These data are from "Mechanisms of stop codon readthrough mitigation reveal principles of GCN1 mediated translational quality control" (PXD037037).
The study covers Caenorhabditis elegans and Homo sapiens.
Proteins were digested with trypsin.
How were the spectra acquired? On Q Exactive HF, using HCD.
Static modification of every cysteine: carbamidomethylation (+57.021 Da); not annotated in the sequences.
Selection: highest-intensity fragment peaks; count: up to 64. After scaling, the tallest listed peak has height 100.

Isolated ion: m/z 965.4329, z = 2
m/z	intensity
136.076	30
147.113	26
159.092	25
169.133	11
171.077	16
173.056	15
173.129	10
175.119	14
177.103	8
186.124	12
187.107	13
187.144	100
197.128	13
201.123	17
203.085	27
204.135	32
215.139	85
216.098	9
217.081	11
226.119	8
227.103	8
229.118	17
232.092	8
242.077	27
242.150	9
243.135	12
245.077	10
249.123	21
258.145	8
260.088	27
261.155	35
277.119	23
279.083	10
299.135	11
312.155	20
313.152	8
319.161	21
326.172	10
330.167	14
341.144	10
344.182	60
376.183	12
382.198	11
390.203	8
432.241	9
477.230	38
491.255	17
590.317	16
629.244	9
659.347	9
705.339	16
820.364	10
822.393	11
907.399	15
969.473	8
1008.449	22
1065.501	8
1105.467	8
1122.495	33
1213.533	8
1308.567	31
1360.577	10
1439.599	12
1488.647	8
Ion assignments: 147.113 -> y1, 261.155 -> y2, 376.183 -> y3, 477.230 -> y4, 590.317 -> y5, 705.339 -> y6, 820.364 -> y7, 907.399 -> y8, 1008.449 -> y9, 1122.495 -> y10, 1308.567 -> y11, 1439.599 -> y12, 215.139 -> b2, 344.182 -> b3, 491.255 -> b4, 1105.467 -> y10-NH3, 197.128 -> b2-H2O, 326.172 -> b3-H2O, 187.144 -> a2, 201.123 -> internal DI-CO, 216.098 -> internal NT, 217.081 -> internal TD, 229.118 -> internal DI, 243.135 -> internal LE, 249.123 -> internal EF-CO, 277.119 -> internal EF, 312.155 -> internal DIT-H2O, 330.167 -> internal DIT, 390.203 -> internal LEF, 159.092 -> immonium W
Call: TLEFMWNTSDDITDNK [99%]
Molecular formula: C83H124N20O31S; Calculated monoisotopic mass: 1928.8462 Da; Precursor mass error: +2.6 ppm; Intensity explained: 62%; Bond coverage: 14 of 15; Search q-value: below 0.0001; Species: Caenorhabditis elegans; Observed mass: 1928.851 Da; Residues the ladder does not order: T1-L2